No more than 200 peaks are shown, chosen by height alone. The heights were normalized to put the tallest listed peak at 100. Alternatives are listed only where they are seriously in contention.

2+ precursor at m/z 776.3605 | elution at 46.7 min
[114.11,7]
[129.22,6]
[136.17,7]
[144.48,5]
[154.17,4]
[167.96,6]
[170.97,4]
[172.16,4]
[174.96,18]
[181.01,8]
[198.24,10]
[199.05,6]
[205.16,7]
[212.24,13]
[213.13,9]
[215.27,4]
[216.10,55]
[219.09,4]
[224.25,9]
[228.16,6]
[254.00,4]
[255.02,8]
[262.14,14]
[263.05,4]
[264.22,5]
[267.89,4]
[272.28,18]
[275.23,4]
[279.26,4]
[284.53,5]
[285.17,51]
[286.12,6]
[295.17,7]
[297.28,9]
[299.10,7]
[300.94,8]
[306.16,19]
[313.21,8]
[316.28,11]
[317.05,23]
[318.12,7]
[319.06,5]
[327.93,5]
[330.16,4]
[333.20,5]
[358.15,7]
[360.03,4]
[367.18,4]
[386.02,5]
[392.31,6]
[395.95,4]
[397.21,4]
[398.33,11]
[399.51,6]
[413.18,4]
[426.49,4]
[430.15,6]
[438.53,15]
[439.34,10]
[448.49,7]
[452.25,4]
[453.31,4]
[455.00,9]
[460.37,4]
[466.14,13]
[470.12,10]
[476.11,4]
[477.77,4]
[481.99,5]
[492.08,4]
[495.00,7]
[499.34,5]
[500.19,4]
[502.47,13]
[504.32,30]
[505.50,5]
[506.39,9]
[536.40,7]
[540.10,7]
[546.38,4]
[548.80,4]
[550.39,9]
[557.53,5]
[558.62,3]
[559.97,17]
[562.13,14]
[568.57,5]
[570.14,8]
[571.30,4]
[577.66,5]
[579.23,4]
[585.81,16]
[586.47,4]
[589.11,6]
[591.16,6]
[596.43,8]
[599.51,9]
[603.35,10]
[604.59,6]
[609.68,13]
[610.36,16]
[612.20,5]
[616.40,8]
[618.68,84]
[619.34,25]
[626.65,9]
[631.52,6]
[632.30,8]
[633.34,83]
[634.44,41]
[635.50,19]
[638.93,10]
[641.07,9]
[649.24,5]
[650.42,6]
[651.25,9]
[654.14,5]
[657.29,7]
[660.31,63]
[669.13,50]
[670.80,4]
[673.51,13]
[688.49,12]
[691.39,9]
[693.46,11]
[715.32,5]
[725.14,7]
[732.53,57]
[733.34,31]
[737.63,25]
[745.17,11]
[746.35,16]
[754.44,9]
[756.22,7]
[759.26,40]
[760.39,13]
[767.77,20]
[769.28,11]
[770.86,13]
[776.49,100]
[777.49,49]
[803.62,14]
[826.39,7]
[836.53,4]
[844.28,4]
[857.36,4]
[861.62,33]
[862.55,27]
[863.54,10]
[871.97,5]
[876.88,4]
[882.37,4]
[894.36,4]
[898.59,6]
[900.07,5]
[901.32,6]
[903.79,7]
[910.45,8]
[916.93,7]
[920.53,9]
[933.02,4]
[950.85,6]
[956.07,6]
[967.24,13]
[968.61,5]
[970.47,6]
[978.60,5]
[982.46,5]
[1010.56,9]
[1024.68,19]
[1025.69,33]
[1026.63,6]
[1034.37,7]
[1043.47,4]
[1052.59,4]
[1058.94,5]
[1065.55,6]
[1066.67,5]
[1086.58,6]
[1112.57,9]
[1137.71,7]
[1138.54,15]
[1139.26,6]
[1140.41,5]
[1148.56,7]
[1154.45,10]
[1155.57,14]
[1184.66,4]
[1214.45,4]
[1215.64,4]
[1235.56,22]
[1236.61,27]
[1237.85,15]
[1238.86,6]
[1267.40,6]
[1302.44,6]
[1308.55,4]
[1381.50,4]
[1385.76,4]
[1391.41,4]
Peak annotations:
m/z 136.17: Imm-Y
m/z 174.96: y1
m/z 198.24: b2-H2O
m/z 216.10: b2
m/z 299.10: b3-H2O
m/z 306.16: y2
m/z 317.05: b3
m/z 397.21: b4-NH3
m/z 536.40: y4
m/z 618.68: y10++
m/z 633.34: y5
m/z 634.44: y5 iso1
m/z 669.13: y11++
m/z 691.39: b6
m/z 715.32: y6-NH3
m/z 732.53: y6
m/z 733.34: y6 iso1
m/z 861.62: y7
m/z 901.32: b8-H2O
m/z 1024.68: y8
m/z 1138.54: y9
m/z 1235.56: y10
Sequence: TNTPNYEVPTEMR - 99%
Chemical formula: C65H102N18O24S
Bond coverage: 10 of 12
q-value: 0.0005
Precursor neutral mass: 1550.706 Da
Order taken from the database: T1-N2, T10-E11

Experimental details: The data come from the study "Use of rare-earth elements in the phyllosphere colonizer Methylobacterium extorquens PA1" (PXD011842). Species sampled: Methylorubrum extorquens PA1. Experimental condition: strain: PA1; material: bacterial cells; setting: in planta (Arabidopsis thaliana phyllosphere). Peptides were produced with trypsin as the protease. Instrument and fragmentation method: Orbitrap Fusion, HCD. Low-resolution MS/MS; allow 0.5 m/z on fragment masses.